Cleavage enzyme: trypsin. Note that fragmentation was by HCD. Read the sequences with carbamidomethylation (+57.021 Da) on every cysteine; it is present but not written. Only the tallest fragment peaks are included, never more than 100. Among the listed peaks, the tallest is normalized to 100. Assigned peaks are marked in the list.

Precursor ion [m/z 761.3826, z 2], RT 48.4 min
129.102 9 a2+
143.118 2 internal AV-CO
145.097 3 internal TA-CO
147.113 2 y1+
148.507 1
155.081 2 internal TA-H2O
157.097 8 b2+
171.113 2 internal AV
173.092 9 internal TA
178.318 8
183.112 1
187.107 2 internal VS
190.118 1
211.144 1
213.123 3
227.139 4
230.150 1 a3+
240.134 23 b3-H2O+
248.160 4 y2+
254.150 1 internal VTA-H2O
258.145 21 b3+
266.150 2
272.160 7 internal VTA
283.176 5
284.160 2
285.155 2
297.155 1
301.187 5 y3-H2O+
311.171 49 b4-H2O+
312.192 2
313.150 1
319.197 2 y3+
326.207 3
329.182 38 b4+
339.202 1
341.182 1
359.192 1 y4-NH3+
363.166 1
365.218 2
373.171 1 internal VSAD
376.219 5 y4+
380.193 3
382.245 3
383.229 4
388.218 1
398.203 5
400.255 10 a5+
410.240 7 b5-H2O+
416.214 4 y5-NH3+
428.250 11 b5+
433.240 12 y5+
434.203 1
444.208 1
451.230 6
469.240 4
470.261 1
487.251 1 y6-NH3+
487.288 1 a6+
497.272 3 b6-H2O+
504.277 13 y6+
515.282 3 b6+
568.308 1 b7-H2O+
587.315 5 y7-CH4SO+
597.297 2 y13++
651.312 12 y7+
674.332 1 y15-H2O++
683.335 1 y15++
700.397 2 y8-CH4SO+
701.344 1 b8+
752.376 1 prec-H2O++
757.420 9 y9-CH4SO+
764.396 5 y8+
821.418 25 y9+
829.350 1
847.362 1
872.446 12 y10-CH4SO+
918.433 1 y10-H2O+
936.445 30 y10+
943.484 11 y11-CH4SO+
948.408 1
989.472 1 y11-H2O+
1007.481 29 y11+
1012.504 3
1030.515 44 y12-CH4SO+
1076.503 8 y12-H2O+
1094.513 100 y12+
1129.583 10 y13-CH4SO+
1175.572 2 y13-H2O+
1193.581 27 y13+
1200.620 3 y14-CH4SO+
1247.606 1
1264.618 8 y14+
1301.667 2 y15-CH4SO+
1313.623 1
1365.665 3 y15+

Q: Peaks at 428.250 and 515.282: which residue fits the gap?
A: gap=87.032; residue=serine (S); residue mass=87.032

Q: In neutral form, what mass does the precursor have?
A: Applying (m/z − 1.00728) × 2 yields 1520.751 Da.

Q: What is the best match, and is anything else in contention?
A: GVTAVSADGLM[+15.9949]AGGATK 99%

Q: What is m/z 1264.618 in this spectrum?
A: The peak at m/z 1264.618 is y14+: the last 14 residues (AVSADGLMAGGATK), charge 1+.

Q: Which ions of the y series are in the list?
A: y1, y2, y3, y4, y5, y6, y7, y8, y9, y10, y11, y12, y13, y14 and y15.

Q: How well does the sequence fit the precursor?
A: With a calculated m/z of 761.3825, the error comes to +0.1 ppm.

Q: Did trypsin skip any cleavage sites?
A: There are none.